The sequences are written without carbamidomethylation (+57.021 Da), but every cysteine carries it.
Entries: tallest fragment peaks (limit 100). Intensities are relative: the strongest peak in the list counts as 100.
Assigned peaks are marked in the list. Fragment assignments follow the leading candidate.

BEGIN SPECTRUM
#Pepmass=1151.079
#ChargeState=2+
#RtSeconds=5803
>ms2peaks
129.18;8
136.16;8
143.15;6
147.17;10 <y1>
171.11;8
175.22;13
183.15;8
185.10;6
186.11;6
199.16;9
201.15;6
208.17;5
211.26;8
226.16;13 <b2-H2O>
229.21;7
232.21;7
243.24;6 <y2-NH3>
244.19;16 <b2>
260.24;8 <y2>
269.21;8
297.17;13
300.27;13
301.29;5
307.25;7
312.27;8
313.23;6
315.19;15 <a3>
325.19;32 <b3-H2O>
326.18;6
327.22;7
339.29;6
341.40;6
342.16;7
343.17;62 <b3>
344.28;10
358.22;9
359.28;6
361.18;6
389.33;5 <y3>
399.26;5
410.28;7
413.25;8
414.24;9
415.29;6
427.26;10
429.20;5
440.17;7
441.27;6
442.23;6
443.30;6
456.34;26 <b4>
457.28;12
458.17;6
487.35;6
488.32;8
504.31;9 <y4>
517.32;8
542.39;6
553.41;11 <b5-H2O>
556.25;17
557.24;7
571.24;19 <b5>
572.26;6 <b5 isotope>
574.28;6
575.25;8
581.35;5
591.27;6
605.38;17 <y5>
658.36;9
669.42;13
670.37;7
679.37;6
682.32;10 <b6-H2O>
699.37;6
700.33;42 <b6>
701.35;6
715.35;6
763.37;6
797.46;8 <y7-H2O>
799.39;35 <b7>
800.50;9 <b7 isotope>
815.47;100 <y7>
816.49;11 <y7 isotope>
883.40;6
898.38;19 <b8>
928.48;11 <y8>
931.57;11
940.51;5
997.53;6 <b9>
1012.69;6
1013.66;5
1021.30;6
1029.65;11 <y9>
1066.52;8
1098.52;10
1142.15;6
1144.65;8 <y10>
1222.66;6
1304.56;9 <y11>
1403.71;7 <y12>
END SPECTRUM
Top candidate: (+42.01)-NSVIDEVVVCDTIPLTDEIK
Certainty: probable
Other contenders: nothing close
Molecular formula: C99H165N23O37S
Calculated mass: 2300.1457 Da
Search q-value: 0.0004
Measured neutral mass: 2300.143 Da
Stretches of unproven order: N1-S2, P14-L15

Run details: The protease used was trypsin. MS used: Orbitrap Fusion Lumos. Fragment tolerance: 0.5 m/z.